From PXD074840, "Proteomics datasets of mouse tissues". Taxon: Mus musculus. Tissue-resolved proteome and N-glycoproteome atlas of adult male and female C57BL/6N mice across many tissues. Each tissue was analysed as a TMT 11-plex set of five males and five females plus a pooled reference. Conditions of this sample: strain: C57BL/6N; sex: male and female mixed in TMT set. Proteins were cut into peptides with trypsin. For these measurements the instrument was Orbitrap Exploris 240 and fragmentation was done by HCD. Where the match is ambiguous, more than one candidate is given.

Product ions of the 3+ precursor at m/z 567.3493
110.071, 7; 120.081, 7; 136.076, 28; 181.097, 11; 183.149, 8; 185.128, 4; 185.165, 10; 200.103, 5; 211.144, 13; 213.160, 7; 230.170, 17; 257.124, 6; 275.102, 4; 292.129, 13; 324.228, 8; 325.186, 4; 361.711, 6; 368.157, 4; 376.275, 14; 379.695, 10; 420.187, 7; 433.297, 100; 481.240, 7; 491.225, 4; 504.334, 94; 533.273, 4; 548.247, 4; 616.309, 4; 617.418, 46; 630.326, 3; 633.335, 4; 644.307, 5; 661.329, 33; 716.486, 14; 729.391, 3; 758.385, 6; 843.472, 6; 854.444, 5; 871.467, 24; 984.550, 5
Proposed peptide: YQQAGLPLIVLAGK[TMT6plex] [almost certain]
Formula: C77[13C]4H135N18[15N]O20 | Calculated monoisotopic mass: 1699.0235 Da | Share of listed intensity explained: 88% | Bonds covered: 12 of 13 | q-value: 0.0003 | Species: Mus musculus | Residues whose order the peaks leave open: Y1-Q2
Fragment matches:
y2	433.297
y3	504.334
y4	617.418
b6	661.329
imm. Y	136.076
b8	871.467
tag ion	230.170
y5	716.486
y1	376.275
int. LP	211.144
b2	292.129
int. IV-CO	185.165
int. LP-CO	183.149
int. LPL	324.228
int. IV	213.160
b3	420.187
a8	843.472
int. QQ	257.124
b7	758.385
b9	984.550
int. QA	200.103
b6-NH3	644.307
b8-NH3	854.444
b5	548.247
a6	633.335
b2-NH3	275.102
b4	491.225
int. LA	185.128